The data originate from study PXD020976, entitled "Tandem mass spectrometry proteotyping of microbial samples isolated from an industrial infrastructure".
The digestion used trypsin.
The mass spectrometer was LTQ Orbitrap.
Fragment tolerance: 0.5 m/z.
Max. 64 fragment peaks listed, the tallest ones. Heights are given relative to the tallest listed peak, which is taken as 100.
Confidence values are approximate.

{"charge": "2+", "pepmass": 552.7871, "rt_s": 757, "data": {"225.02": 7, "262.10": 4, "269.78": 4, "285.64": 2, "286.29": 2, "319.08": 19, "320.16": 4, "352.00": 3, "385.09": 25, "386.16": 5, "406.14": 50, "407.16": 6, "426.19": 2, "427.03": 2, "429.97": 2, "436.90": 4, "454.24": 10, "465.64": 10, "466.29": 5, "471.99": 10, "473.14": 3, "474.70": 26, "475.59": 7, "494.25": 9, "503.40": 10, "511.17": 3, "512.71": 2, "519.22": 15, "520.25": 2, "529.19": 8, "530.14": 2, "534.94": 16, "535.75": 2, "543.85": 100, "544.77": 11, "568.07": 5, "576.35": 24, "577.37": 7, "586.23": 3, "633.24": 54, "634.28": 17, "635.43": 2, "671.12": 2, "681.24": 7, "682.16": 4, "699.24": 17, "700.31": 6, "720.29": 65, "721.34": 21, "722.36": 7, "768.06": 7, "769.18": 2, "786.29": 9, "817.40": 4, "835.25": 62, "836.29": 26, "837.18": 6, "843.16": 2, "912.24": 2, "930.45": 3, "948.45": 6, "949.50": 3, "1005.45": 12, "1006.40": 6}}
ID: VGLDSGGLSGSR [near certain]
Elemental formula: C44H77N15O18
Monoisotopic mass: 1103.5571 Da
Residues whose order the peaks leave open: S11-R12
Identified fragments:
543.85: p-H2O^2
720.29: y8
835.25: y9
633.24: y7
406.14: y4
836.29: y9 isotope
474.70: y10^2
385.09: b4
576.35: y6
721.34: y8 isotope
319.08: y3
699.24: b8
634.28: y7 isotope
519.22: y5
1005.45: y11
454.24: b5-H2O
503.40: y11^2
786.29: b9
494.25: y11-H2O^2
529.19: b6
577.37: y6 isotope
681.24: b8-H2O
948.45: y10
700.31: b8 isotope
1006.40: y11 isotope
407.16: y4 isotope
386.16: b4 isotope
682.16: b8-H2O isotope
262.10: y2
949.50: y10 isotope
511.17: b6-H2O
586.23: b7
530.14: b6 isotope
520.25: y5 isotope